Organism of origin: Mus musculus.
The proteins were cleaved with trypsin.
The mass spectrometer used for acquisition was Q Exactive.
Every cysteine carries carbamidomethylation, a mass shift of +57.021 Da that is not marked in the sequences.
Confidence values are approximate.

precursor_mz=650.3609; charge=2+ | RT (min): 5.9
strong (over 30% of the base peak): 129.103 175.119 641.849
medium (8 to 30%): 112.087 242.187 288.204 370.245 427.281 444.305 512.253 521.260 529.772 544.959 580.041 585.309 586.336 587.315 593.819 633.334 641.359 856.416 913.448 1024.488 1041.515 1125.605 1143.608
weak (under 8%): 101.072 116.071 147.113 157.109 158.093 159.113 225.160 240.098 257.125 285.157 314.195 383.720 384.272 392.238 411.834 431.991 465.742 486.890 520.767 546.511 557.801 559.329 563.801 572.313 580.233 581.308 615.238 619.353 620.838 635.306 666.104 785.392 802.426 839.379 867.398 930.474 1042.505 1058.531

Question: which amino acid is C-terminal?
Arginine [R].

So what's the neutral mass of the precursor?
1298.707 Da, where the mass equals 2 times (m/z − 1.00728).

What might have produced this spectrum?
{"LKQQNEDLRR": 0.99}

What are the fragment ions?
175.12 [y1], 444.31 [y3], 559.33 [y4], 802.43 [y6], 930.47 [y7], 465.74 [y7^2], 1058.53 [y8], 529.77 [y8^2], 593.82 [y9^2], 242.19 [b2], 370.25 [b3], 856.42 [b7], 1125.61 [b9], 157.11 [y1-H2O], 158.09 [y1-NH3], 314.20 [y2-NH3], 427.28 [y3-NH3], 785.39 [y6-NH3], 913.45 [y7-NH3], 1041.52 [y8-NH3], 520.77 [y8-H2O^2], 521.26 [y8-NH3^2], 585.31 [y9-NH3^2], 225.16 [b2-NH3], 641.36 [precursor-H2O^2], 641.85 [precursor-NH3^2], 257.13 [int QQ], 101.07 [Imm-Q], 112.09 [Imm-R-NH3]